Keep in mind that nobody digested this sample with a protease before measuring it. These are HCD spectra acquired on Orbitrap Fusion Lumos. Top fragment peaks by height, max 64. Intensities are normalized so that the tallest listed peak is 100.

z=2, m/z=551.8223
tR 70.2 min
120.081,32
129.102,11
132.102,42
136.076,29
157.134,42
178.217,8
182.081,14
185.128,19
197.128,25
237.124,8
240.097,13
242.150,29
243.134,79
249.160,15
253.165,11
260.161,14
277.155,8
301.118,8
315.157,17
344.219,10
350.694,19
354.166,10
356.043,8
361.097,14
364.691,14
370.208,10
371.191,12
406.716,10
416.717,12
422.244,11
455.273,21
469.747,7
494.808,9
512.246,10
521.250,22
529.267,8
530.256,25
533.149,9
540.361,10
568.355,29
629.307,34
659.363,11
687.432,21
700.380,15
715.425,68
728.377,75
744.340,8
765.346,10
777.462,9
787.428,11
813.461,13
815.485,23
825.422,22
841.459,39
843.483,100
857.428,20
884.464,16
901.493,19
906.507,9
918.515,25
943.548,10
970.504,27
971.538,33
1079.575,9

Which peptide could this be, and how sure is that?
ALNRLFQQI, almost certain, 99%

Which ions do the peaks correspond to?
| m/z | ion |
|---|---|
| 120.081 | imm. F |
| 132.102 | y1 |
| 157.134 | a2 |
| 185.128 | b2 |
| 242.150 | y2-H2O |
| 243.134 | y2-NH3 |
| 260.161 | y2 |
| 370.208 | y3-H2O |
| 371.191 | y3-NH3 |
| 422.244 | b7^2 |
| 455.273 | b4 |
| 540.361 | a5 |
| 568.355 | b5 |
| 687.432 | a6 |
| 715.425 | b6 |
| 815.485 | a7 |
| 843.483 | b7 |
| 901.493 | y7-NH3 |
| 918.515 | y7 |
| 943.548 | a8 |
| 971.538 | b8 |

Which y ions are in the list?
y1, y2 and y7.

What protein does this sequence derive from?
Protein SGT1 homolog (SUGT1, Q9Y2Z0), residues 308 to 316.

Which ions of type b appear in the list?
b2, b4, b5, b6, b7 and b8.

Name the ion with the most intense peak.
The ion b7 gives the peak at m/z 843.483; it corresponds to the first 7 residues (ALNRLFQ), charge 1+.